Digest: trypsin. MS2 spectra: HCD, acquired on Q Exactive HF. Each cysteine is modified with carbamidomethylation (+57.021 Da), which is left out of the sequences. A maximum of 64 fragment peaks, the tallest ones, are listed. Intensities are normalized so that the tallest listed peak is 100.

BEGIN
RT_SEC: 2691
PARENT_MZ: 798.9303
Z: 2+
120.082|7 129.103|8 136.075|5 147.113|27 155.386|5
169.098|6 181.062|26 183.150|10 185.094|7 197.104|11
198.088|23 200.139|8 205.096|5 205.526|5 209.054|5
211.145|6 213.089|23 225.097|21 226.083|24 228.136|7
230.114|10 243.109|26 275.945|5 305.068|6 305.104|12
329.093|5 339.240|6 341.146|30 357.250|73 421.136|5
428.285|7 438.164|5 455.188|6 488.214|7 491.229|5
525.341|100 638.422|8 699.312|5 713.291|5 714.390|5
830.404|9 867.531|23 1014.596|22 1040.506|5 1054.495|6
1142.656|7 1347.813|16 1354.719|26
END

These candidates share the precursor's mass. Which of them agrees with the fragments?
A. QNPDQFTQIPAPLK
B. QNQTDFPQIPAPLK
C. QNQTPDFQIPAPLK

It is A, QNPDQFTQIPAPLK. Totals of matched b and y ions: 10 for A, 7 for B and 7 for C.

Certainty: 90%
Peak annotations: 147.11 y1; 357.25 y3; 428.29 y4; 525.34 y5; 638.42 y6; 867.53 y8; 1014.60 y9; 1142.66 y10; 243.11 b2; 455.19 b4; 129.10 y1-H2O; 339.24 y3-H2O; 225.10 b2-H2O; 226.08 b2-NH3; 438.16 b4-NH3; 713.29 b6-NH3; 1054.50 b9-H2O; 169.10 int(PA); 183.15 int(IP-CO); 211.15 int(IP); 213.09 int(PD); 230.11 int(TQ); 341.15 int(PDQ); 488.21 int(PDQF); 120.08 imm. F